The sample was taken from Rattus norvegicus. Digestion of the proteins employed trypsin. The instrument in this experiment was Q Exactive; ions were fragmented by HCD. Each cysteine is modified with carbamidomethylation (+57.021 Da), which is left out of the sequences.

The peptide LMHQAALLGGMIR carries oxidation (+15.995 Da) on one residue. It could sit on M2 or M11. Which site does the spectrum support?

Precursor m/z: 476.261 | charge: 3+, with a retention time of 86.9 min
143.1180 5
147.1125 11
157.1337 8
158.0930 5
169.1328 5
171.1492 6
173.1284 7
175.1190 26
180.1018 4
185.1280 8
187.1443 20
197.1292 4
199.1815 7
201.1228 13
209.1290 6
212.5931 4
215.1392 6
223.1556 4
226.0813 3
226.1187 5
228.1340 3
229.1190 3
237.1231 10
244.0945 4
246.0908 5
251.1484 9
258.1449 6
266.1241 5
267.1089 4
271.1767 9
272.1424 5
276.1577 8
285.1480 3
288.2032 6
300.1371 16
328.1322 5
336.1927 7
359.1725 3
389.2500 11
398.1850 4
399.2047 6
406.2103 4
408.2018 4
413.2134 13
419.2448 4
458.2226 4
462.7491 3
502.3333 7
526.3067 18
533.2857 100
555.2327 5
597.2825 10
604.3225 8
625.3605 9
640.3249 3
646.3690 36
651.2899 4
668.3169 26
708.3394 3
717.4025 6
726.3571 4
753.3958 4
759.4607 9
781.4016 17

Modification at M2 explains y5 at 533.2857, y6 at 646.3690 and b6 at 668.3169; modification at M11 does not. The modification is placed on M2, which gives LM(+15.99)HQAALLGGMIR.

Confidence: 99%
Annotation:
* 157.1337 = internal AL-CO
* 158.0930 = y1-NH3
* 175.1190 = y1
* 185.1280 = internal AL
* 197.1292 = b2-CH4SO
* 228.1340 = internal LGG
* 246.0908 = internal GGM
* 266.1241 = internal HQ
* 271.1767 = y2-NH3
* 288.2032 = y2
* 359.1725 = internal LGGM
* 398.1850 = b3
* 408.2018 = internal HQAA
* 419.2448 = y3
* 533.2857 = y5
* 597.2825 = b5
* 604.3225 = b6-CH4SO
* 640.3249 = a6
* 646.3690 = y6
* 651.2899 = b6-NH3
* 668.3169 = b6
* 717.4025 = b7-CH4SO
* 759.4607 = y7
* 781.4016 = b7